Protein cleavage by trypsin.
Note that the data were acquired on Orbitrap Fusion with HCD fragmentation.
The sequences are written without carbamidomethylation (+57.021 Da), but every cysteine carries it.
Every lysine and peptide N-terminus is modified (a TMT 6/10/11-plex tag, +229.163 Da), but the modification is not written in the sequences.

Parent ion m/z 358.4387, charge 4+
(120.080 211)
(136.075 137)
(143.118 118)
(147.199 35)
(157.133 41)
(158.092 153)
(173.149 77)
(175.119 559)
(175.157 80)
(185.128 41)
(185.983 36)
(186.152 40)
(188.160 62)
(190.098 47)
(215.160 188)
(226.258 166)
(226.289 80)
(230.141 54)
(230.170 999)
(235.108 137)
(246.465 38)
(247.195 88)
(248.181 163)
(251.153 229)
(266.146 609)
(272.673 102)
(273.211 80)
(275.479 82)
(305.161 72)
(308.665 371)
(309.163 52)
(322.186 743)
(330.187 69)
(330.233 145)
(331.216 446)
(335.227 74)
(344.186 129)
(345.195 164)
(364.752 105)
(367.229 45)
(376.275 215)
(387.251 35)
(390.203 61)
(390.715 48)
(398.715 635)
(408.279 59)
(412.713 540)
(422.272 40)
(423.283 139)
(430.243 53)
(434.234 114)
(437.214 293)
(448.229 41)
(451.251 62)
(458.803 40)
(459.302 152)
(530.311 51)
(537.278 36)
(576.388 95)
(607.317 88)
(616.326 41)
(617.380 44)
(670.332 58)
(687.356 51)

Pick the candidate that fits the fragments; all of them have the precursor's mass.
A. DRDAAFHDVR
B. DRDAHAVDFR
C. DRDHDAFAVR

Candidate B, DRDAHAVDFR.

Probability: 99%
Assigned peaks:
175.119  y1
322.186  y2
437.214  y3
607.317  y5
345.195  b1
251.153  b2²⁺
616.326  b3
308.665  b3²⁺
687.356  b4
344.186  b4²⁺
412.713  b5²⁺
275.479  b5³⁺
448.229  b6²⁺
158.092  y1-NH3
305.161  y2-NH3
670.332  b4-NH3
120.080  imm F
230.170  tag ion